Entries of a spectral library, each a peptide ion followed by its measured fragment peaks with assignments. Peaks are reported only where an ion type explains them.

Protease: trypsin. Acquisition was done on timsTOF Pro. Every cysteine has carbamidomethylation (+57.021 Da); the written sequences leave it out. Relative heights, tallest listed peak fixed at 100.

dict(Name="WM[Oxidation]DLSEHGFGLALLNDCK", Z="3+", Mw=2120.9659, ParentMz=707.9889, masses=[334.1155, 422.1625, 449.1413, 518.2084, 560.2297, 562.2191, 588.7399, 589.2393, 631.2833, 649.2905, 671.7877, 672.8314, 702.3174, 728.8401, 762.3726, 780.8765, 833.4105, 885.9095, 894.9274, 908.3806, 959.4345], heights=[17, 19, 14, 23, 50, 17, 16, 16, 16, 77, 17, 39, 100, 17, 83, 26, 74, 19, 30, 16, 22], label=["b(2)", "y(3)", "b(3)", "y(4)-H2O", "b(9) 2+", "b(4)", "b(10) 2+", "b(10) 2+ 13C", "y(5)-H2O", "y(5)", "b(12)-H2O 2+", "y(12) 2+", "p-NH3 3+", "y(13)-NH3 2+", "y(6)", "y(14) 2+", "y(7)", "y(16)-H2O 2+", "y(16) 2+", "b(8)-CH4SO", "y(17)-H2O 2+"])
Match confidence: 0.98

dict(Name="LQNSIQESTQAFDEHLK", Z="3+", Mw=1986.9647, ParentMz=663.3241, masses=[330.1387, 345.1376, 356.1881, 392.1433, 425.2095, 443.2212, 485.7328, 526.2884, 538.2913, 641.3146, 771.3575, 773.3658, 788.3858, 813.4098, 859.4191, 873.9081, 883.3997, 921.4126, 928.9380, 970.4597, 987.4810, 1304.6007, 1305.6083], heights=[16, 16, 21, 15, 21, 34, 13, 20, 16, 13, 14, 20, 100, 16, 95, 54, 19, 20, 18, 19, 34, 21, 27], label=["QNS internal", "QES internal", "b(3)", "FDE internal", "b(4)-H2O", "b(4)", "y(8)-NH3 2+", "y(4)", "b(5)-H2O", "y(5)", "y(6)-NH3", "y(13) 2+", "y(6)", "b(7)", "y(7)", "y(15) 2+", "b(8)-NH3", "b(16) 2+", "y(16)-H2O 2+", "y(8)-NH3", "y(8)", "y(11)", "y(11) 13C"])
Match confidence: 0.99